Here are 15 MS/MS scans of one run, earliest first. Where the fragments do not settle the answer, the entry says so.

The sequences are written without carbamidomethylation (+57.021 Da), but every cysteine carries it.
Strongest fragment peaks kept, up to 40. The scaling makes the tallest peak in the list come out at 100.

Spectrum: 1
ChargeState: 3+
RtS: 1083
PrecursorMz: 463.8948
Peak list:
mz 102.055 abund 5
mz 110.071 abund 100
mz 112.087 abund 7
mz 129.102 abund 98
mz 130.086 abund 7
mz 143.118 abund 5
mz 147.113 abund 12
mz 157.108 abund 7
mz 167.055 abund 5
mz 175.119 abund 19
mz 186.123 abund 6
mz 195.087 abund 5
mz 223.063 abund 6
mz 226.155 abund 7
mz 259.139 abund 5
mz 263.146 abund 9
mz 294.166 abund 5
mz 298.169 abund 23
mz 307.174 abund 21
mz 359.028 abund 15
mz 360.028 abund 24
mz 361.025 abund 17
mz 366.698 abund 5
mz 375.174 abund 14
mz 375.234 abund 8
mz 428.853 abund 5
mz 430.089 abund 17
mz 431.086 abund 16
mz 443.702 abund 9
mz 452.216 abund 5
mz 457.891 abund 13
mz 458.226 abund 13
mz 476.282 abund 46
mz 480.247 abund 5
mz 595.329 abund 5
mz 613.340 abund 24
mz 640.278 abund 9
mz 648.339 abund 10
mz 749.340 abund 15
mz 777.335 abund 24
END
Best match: RHWCHHTVTR (confidence 99%)
Elemental formula: C59H88N24O14S
Intensity explained: 54%
Species: Homo sapiens
Observed mass: 1388.663 Da
Stretches of unproven order: R1-H2, V8-T9
Annotation: 110.071 (imm(H)), 112.087 (imm(R-NH3)), 157.108 (y1-H2O), 175.119 (y1), 259.139 (y2-NH3), 294.166 (b2), 298.169 (y5-H2O++), 307.174 (y5++), 366.698 (y6-H2O++), 375.234 (y3), 457.891 (precursor-H2O+++), 458.226 (precursor-H2O+++ isotope), 476.282 (y4), 480.247 (b3), 595.329 (y5-H2O), 613.340 (y5), 640.278 (b4), 749.340 (a5), 777.335 (b5)

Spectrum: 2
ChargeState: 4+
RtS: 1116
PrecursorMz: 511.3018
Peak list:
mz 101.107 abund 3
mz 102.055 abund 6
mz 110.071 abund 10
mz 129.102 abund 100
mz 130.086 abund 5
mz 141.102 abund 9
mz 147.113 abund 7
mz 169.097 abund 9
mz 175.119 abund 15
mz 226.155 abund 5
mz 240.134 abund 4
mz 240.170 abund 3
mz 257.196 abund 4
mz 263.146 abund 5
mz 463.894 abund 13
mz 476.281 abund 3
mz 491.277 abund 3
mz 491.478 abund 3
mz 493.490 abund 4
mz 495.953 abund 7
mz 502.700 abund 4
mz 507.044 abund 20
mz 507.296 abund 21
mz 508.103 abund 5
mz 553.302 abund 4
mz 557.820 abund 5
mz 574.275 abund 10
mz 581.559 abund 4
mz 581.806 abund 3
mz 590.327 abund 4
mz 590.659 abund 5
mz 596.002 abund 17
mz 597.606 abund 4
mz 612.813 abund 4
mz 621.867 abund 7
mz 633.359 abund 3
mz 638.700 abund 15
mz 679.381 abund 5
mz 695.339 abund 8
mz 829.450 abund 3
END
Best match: KKKGDKDKQDRIEGLKR (confidence 99%)
Elemental formula: C86H156N30O27
Intensity explained: 64%
Species: Homo sapiens
Observed mass: 2041.178 Da
Stretches of unproven order: G4-D5, Q9-K16
Annotation: 101.107 (a1), 102.055 (imm(E)), 129.102 (b2++), 175.119 (y1), 240.170 (b2-NH3), 257.196 (b2), 495.953 (y12+++), 507.044 (precursor-NH3++++), 507.296 (precursor-NH3++++ isotope), 553.302 (y14+++), 557.820 (y9++), 596.002 (y15+++), 621.867 (y10++), 638.700 (y16+++), 679.381 (y11++), 829.450 (y14++)

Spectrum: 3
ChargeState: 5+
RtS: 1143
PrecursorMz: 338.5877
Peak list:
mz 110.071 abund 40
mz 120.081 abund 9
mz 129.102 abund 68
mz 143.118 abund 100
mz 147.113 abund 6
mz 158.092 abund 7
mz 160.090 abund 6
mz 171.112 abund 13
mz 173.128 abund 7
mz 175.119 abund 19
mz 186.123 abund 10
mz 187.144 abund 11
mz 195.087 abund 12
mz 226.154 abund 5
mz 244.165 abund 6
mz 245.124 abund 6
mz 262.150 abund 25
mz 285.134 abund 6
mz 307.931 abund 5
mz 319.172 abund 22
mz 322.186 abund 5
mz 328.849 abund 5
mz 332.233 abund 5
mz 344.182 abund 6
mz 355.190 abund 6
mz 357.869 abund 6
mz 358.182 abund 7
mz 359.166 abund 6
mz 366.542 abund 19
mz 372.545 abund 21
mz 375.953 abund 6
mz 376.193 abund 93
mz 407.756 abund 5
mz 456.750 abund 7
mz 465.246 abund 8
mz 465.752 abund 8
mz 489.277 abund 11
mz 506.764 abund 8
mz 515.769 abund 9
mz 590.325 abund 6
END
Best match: GLGKGHKFHHTIGGSR (confidence 90%)
Elemental formula: C74H117N27O19
Intensity explained: 64%
Species: Homo sapiens
Observed mass: 1687.902 Da
Stretches of unproven order: G1-L2, G3-H10
Annotation: 110.071 (imm(H)), 120.081 (imm(F)), 143.118 (a2), 158.092 (y1-NH3), 160.090 (y3++), 171.112 (b2), 175.119 (y1), 186.123 (int. GK), 195.087 (int. GH), 245.124 (y2-NH3), 262.150 (y2), 285.134 (int. FH), 319.172 (y3), 355.190 (y7-H2O++), 358.182 (y4-H2O), 359.166 (y4-NH3), 376.193 (y4), 489.277 (y5), 590.325 (y6)

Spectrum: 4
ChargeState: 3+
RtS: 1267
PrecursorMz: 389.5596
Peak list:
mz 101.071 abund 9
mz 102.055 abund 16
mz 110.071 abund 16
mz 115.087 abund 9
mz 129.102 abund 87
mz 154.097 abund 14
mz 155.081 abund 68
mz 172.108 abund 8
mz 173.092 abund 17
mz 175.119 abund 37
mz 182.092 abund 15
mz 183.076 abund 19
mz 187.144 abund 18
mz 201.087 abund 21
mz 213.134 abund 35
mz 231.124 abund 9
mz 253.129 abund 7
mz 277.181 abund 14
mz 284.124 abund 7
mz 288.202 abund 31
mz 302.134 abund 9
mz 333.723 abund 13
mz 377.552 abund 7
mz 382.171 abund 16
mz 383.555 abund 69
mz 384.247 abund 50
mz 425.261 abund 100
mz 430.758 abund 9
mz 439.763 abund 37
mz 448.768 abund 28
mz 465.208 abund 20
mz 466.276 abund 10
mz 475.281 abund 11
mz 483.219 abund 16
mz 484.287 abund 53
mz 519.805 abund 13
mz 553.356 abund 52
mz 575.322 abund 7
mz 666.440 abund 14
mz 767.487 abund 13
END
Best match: QAAETLKHLR (confidence 99%)
Elemental formula: C50H87N17O15
Intensity explained: 74%
Species: Homo sapiens
Observed mass: 1165.657 Da
Stretches of unproven order: none
Annotation: 101.071 (a1), 102.055 (imm(E)), 110.071 (imm(H)), 172.108 (a2), 173.092 (int. AE-CO), 175.119 (y1), 182.092 (b2-H2O), 183.076 (b2-NH3), 201.087 (int. AE), 213.134 (y3++), 253.129 (b3-H2O), 277.181 (y4++), 284.124 (int. AET-H2O), 288.202 (y2), 302.134 (int. AET), 333.723 (y5++), 382.171 (b4-H2O), 383.555 (precursor-H2O+++), 384.247 (y6++), 425.261 (y3), 439.763 (y7-H2O++), 448.768 (y7++), 475.281 (y8-H2O++), 483.219 (b5-H2O), 484.287 (y8++), 519.805 (y9++), 553.356 (y4), 666.440 (y5), 767.487 (y6)

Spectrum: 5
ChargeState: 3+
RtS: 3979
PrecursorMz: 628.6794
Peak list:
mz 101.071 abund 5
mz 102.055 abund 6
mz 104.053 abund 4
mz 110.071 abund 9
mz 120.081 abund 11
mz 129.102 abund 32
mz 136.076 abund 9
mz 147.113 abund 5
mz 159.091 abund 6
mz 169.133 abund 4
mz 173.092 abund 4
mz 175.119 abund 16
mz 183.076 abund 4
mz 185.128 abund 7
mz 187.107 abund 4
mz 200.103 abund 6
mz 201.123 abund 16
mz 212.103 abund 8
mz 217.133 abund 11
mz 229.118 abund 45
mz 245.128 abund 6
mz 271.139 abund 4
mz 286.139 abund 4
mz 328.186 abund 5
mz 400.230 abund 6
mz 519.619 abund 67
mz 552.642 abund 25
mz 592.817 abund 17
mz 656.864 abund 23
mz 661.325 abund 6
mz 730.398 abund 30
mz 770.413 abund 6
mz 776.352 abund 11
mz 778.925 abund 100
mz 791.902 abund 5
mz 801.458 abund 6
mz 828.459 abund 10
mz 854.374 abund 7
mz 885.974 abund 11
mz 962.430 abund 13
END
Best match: IDVPFKGRPQATVNWR (confidence 90%)
Elemental formula: C86H134N26O22
Intensity explained: 73%
Species: Homo sapiens
Observed mass: 1883.016 Da
Stretches of unproven order: G7-W15
Annotation: 101.071 (imm(Q)), 120.081 (imm(F)), 159.091 (imm(W)), 173.092 (int. AT), 175.119 (y1), 200.103 (int. QA), 201.123 (a2), 217.133 (int. PF-CO), 229.118 (b2), 245.128 (int. PF), 328.186 (b3), 519.619 (y13+++), 552.642 (y14+++), 592.817 (y10++), 656.864 (y11++), 730.398 (y12++), 770.413 (y13-NH3++), 778.925 (y13++), 828.459 (y14++), 885.974 (y15++)

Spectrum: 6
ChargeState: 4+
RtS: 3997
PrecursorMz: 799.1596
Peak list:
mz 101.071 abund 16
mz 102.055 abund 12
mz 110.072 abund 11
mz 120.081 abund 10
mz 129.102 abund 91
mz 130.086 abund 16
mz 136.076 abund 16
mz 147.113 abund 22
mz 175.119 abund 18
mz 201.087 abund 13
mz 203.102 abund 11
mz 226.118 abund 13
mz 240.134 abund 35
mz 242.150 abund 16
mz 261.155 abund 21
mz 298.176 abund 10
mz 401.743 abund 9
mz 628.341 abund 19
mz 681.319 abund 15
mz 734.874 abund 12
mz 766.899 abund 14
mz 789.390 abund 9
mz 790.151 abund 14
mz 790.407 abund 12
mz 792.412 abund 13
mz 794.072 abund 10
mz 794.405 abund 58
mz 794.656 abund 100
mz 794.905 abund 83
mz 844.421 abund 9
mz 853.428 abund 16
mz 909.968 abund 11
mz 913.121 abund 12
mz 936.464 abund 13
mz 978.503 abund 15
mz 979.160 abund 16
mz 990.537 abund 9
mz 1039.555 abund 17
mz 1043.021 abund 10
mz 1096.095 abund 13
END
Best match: EKKALQEAHQQALDDLQAEEDKVNSLNK selected as M+1 (confidence 90%)
Elemental formula: C134H222N40O50
Intensity explained: 69%
Species: Homo sapiens
Observed mass: 3192.609 Da (M+1 peak)
Stretches of unproven order: E1-K2, A4-E7, A8-D15, Q17-D21, K22-L26
Annotation: 101.071 (imm(Q)), 102.055 (a1), 110.072 (imm(H)), 129.102 (y1-H2O), 130.086 (y1-NH3), 147.113 (y1), 201.087 (int. EA), 240.134 (b2-H2O), 242.150 (int. LQ), 261.155 (y2), 401.743 (y7++), 789.390 (y21+++), 794.405 (precursor-H2O++++), 794.656 (precursor-NH3++++), 794.905 (precursor-NH3++++ isotope), 844.421 (b15-H2O++), 853.428 (b15++), 909.968 (b16++), 936.464 (y25+++), 979.160 (y26+++)

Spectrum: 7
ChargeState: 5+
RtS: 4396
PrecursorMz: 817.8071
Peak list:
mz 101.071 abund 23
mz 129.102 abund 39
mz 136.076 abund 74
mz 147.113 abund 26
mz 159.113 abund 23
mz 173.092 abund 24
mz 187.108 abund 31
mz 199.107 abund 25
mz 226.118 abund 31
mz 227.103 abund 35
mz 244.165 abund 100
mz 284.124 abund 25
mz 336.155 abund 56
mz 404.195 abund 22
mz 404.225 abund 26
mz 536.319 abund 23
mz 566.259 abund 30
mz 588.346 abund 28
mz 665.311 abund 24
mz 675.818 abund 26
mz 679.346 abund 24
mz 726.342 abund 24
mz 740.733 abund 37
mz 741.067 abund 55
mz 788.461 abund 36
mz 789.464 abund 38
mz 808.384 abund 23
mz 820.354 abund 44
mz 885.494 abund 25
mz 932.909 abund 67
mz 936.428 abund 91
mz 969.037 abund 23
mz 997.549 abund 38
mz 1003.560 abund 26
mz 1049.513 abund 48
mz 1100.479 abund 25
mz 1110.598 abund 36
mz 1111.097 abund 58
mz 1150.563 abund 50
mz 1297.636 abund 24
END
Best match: GCTMGPHCAEKLPEAPQPEGPATSSSLQEQKPLNVIPK selected as M+1 (confidence 60%)
Observed mass: 4083.999 Da (M+1 peak)
Annotation: 101.071 (imm(Q)), 129.102 (y1-H2O), 147.113 (y1), 226.118 (int. GPA), 244.165 (y2), 284.124 (int. PEG), 740.733 (y21+++), 741.067 (y21+++ isotope), 820.354 (b15++), 932.909 (b17++), 969.037 (y18++), 997.549 (y19++), 1110.598 (y21++), 1111.097 (y21++ isotope)

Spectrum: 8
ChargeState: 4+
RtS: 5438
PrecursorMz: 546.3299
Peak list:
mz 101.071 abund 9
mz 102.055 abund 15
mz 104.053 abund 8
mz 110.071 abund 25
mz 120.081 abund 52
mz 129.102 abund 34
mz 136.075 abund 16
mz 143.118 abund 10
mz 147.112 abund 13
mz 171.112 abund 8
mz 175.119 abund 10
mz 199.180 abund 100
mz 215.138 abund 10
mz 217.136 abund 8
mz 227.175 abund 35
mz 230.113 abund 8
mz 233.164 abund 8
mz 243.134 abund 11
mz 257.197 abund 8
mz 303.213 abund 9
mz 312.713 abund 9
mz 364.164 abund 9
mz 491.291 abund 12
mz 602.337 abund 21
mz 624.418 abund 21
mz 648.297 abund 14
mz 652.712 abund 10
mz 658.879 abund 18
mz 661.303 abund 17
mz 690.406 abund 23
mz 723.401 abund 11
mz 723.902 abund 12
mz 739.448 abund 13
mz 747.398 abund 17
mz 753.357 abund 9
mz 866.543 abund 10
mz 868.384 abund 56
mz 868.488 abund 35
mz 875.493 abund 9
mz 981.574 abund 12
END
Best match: ILRIQLELTQVKSEIDRK (confidence 99%)
Elemental formula: C96H172N28O29
Intensity explained: 55%
Species: Homo sapiens
Observed mass: 2181.290 Da
Stretches of unproven order: R3-Q5, T9-V11, S13-D16
Annotation: 101.071 (imm(Q)), 102.055 (imm(E)), 129.102 (y1-H2O), 147.112 (y1), 199.180 (a2), 215.138 (int. LT), 227.175 (b2), 230.113 (int. TQ), 243.134 (int. LE), 303.213 (y2), 312.713 (b5++), 602.337 (y10++), 624.418 (b5), 652.712 (y16+++), 658.879 (y11++), 690.406 (y17+++), 723.401 (y12++), 723.902 (y12++ isotope), 747.398 (y6), 866.543 (b7), 875.493 (y7)

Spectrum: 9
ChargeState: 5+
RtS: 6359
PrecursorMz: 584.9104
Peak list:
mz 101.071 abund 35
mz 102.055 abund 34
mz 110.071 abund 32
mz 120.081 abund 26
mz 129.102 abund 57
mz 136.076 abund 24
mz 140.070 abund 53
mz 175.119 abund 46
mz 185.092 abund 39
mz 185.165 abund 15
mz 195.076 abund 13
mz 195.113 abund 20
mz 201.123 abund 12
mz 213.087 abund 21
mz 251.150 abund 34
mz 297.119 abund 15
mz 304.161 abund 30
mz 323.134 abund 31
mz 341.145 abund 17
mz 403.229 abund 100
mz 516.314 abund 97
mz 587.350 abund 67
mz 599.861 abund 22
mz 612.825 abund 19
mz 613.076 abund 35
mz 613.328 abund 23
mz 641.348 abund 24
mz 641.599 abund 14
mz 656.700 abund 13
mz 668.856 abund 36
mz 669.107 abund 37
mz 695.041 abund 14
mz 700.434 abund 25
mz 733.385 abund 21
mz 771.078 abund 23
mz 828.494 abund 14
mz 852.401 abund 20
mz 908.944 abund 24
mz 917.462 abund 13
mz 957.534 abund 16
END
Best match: ETQLHLDDALRGQEDLKEQLAIVER selected as M+1 (confidence 90%)
Elemental formula: C124H207N37O44
Intensity explained: 58%
Species: Homo sapiens
Observed mass: 2919.516 Da (M+1 peak)
Stretches of unproven order: E1-H5, A9-D15, L16-K17
Annotation: 101.071 (imm(Q)), 102.055 (a1), 110.071 (imm(H)), 175.119 (y1), 213.087 (b2-H2O), 251.150 (int. LH), 304.161 (y2), 341.145 (b3-H2O), 403.229 (y3), 516.314 (y4), 587.350 (y5), 599.861 (y10++), 656.700 (y17+++), 695.041 (y18+++), 700.434 (y6), 733.385 (y19+++), 771.078 (y20+++), 828.494 (y7), 852.401 (b15-H2O++), 908.944 (b16-H2O++), 957.534 (y8)

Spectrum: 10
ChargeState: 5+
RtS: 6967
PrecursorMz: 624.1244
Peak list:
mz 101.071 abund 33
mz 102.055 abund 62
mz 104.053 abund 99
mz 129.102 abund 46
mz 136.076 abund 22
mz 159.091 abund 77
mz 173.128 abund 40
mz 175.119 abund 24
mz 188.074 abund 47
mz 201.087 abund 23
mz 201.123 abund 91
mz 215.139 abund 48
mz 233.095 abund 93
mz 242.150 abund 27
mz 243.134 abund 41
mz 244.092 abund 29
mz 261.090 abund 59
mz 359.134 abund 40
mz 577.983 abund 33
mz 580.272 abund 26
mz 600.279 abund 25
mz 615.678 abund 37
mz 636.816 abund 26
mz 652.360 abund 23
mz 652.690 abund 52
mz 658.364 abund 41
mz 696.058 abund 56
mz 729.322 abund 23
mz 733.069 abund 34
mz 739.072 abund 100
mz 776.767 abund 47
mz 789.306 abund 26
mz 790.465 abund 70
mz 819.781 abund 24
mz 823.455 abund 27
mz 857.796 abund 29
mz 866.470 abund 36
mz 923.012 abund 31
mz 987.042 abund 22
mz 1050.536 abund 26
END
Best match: MEGDLNEIEIQLSHANRQAAETLKHLR (confidence 90%)
Elemental formula: C131H218N42O44S
Intensity explained: 67%
Species: Homo sapiens
Observed mass: 3115.586 Da
Stretches of unproven order: M1-E2, G3-L5, S13-L26
Annotation: 101.071 (imm(Q)), 102.055 (imm(E)), 104.053 (imm(M)), 173.128 (int. LS-CO), 175.119 (y1), 201.087 (int. AE), 201.123 (int. LS), 215.139 (int. TL), 233.095 (a2), 242.150 (int. IQ), 243.134 (int. EI), 244.092 (int. NE), 261.090 (b2), 577.983 (y15+++), 615.678 (y16+++), 658.364 (y17+++), 696.058 (y18+++), 739.072 (y19+++), 776.767 (y20+++), 789.306 (b7), 819.781 (y21+++), 857.796 (y22+++), 866.470 (y15++), 923.012 (y16++), 987.042 (y17++)

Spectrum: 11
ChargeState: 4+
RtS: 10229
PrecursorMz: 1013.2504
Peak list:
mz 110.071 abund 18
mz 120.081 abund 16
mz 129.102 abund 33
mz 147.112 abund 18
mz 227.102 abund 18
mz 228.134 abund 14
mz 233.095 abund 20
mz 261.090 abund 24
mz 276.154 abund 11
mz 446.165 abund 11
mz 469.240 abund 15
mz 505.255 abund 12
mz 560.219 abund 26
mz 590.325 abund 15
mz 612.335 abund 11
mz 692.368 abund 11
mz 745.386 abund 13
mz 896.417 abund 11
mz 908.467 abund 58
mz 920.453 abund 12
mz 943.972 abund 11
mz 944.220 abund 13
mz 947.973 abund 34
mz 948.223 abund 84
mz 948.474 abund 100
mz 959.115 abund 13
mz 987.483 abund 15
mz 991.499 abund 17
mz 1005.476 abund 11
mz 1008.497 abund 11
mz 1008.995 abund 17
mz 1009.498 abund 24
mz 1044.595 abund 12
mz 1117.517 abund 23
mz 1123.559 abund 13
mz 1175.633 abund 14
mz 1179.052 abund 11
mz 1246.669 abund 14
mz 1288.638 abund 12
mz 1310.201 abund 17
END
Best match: MEPENKYLPELMAEKDSLDPSFTHAMQLLTAEIEK selected as M+1 (confidence 90%)
Elemental formula: C178H282N42O59S3
Intensity explained: 66%
Species: Homo sapiens
Observed mass: 4048.972 Da (M+1 peak)
Stretches of unproven order: M1-E2, P3-L8, P9-K15, D16-D19, P20-T23, Q27-I33
Annotation: 110.071 (imm(H)), 120.081 (imm(F)), 129.102 (y1-H2O), 147.112 (y1), 233.095 (a2), 261.090 (b2), 276.154 (y2), 469.240 (int. PENK), 692.368 (y12++), 745.386 (int. PENKYL), 908.467 (y16++), 947.973 (y33++++), 948.223 (y33++++ isotope), 948.474 (y33++++ 2nd isotope), 1005.476 (b8), 1008.497 (precursor-H2O++++), 1044.595 (y9), 1117.517 (b19++), 1123.559 (y20++), 1175.633 (y10), 1246.669 (y11)

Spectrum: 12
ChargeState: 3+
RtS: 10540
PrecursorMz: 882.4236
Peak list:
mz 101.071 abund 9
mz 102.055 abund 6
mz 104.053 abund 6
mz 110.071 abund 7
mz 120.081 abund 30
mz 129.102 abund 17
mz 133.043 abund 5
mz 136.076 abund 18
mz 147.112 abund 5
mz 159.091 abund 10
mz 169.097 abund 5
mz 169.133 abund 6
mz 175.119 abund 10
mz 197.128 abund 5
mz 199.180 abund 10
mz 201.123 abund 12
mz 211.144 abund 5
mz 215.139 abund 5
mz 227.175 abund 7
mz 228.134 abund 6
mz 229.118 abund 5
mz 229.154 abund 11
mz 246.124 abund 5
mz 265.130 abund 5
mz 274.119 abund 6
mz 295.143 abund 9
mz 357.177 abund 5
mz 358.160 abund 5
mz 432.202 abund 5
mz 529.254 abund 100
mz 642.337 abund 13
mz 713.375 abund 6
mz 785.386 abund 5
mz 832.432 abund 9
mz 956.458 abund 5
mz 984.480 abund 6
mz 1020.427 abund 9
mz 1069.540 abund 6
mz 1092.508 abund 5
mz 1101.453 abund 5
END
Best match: FFLCSMYAPVCTVLDQAIPPCR (confidence 90%)
Elemental formula: C118H181N29O32S4
Intensity explained: 71%
Species: Homo sapiens
Observed mass: 2644.249 Da
Stretches of unproven order: L3-A8, P9-V13, D15-Q16, P20-C21
Annotation: 101.071 (imm(Q)), 104.053 (imm(M)), 120.081 (imm(F)), 133.043 (imm(C(cam))), 136.076 (imm(Y)), 169.097 (int. AP), 169.133 (int. PV-CO), 175.119 (y1), 197.128 (int. PV), 201.123 (int. TV), 211.144 (int. IP), 229.118 (int. LD), 246.124 (int. LC-CO), 265.130 (y4++), 274.119 (int. LC), 295.143 (b2), 357.177 (int. LDQ), 432.202 (y3), 529.254 (y4), 642.337 (y5), 713.375 (y6), 956.458 (y8), 1020.427 (b8), 1069.540 (y9)

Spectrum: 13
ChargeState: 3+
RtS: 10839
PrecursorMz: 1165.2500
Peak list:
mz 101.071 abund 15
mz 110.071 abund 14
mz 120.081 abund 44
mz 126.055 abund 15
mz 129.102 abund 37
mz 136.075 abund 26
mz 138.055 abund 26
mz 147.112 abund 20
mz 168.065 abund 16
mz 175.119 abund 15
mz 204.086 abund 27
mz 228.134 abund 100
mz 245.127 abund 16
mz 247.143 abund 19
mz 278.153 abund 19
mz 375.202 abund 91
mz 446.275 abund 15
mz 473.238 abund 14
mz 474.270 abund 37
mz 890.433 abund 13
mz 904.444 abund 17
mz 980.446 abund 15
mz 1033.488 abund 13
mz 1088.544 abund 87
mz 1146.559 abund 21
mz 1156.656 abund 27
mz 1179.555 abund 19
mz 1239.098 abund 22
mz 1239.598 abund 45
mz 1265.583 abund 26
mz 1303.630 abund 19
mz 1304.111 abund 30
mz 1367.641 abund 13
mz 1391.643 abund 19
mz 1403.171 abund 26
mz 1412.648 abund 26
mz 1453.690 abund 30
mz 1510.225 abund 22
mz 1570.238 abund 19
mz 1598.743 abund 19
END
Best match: VQFVITAQEWDPSFEEALMDNPSLAFVRPR selected as M+1 (confidence 90%)
Elemental formula: C159H238N40O47S
Intensity explained: 57%
Species: Homo sapiens
Observed mass: 3492.728 Da (M+1 peak)
Stretches of unproven order: V1-Q2, W10-D11, P12-D20, N21-P29
Annotation: 101.071 (imm(Q)), 120.081 (imm(F)), 175.119 (y1), 228.134 (b2), 247.143 (int. FV), 375.202 (b3), 446.275 (a4), 474.270 (b4), 1088.544 (y19++), 1156.656 (y10), 1239.098 (y21++), 1239.598 (y21++ isotope), 1303.630 (y22++), 1367.641 (y23++), 1403.171 (y24++), 1453.690 (y25++), 1510.225 (y26++)

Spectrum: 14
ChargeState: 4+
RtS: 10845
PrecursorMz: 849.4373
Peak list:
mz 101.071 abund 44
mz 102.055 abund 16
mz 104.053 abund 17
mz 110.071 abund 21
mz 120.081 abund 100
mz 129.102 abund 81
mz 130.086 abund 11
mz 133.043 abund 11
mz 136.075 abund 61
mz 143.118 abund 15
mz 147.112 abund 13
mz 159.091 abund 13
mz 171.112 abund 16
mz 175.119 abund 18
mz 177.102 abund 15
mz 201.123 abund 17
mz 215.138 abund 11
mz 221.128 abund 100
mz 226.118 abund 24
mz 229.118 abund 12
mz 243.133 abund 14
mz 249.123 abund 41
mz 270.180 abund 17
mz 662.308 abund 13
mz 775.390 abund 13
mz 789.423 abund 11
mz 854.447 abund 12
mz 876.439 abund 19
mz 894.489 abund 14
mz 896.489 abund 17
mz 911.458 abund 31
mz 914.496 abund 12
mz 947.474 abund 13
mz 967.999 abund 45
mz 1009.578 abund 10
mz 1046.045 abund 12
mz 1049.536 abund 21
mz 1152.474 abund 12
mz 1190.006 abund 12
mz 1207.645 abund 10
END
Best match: TFFILHDINSDGVLDEQELEALFTKELEK selected as M+1 (confidence 90%)
Elemental formula: C154H237N35O51
Intensity explained: 64%
Species: Homo sapiens
Observed mass: 3393.720 Da (M+1 peak)
Stretches of unproven order: T1-F2, F3-D11, G12-V13, D15-E16, Q17-L19, E20-L22, F23-E28
Annotation: 101.071 (imm(Q)), 102.055 (imm(E)), 110.071 (imm(H)), 120.081 (imm(F)), 129.102 (y1-H2O), 130.086 (y1-NH3), 147.112 (y1), 201.123 (int. DI-CO), 215.138 (int. EL-CO), 221.128 (a2), 229.118 (int. DI), 243.133 (int. EL), 249.123 (b2), 270.180 (int. GVL), 789.423 (y13++), 894.489 (y7), 911.458 (y15++), 967.999 (y16++), 1046.045 (y18++), 1207.645 (y10)

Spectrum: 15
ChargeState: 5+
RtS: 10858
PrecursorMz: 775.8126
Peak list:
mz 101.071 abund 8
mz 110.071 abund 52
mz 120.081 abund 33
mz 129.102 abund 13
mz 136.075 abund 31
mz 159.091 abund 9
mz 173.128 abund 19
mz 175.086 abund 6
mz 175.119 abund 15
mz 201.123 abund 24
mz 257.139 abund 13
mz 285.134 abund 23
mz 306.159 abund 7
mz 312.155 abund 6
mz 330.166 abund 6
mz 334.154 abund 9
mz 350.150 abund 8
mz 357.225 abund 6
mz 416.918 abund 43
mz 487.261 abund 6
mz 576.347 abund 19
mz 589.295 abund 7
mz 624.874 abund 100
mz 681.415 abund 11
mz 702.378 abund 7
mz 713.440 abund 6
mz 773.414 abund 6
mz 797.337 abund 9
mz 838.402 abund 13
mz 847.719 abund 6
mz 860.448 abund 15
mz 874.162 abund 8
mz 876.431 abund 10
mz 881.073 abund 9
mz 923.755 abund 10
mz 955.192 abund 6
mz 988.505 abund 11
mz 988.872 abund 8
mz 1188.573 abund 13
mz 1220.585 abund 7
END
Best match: HFYWYLTNEGIQYLRDYLHLPPEIVPATLRR selected as M+1 (confidence 90%)
Elemental formula: C184H269N47O46
Intensity explained: 70%
Species: Homo sapiens
Observed mass: 3874.027 Da (M+1 peak)
Stretches of unproven order: H1-F2, Y3-Y5, N8-E9, G10-L18, P22-V25, P26-R30
Annotation: 101.071 (imm(Q)), 110.071 (imm(H)), 120.081 (imm(F)), 136.075 (imm(Y)), 159.091 (imm(W)), 175.119 (y1), 257.139 (a2), 285.134 (b2), 350.150 (int. YW), 357.225 (y6++), 416.918 (y11+++), 576.347 (y10++), 624.874 (y11++), 681.415 (y12++), 713.440 (y6), 797.337 (b5), 838.402 (b19+++), 874.162 (y22+++), 955.192 (y24+++), 988.872 (y25+++), 1188.573 (b18++)

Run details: Taxonomy: Homo sapiens. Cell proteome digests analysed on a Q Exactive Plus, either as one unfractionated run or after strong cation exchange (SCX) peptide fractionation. Digested with trypsin. The spectra were recorded with HCD fragmentation.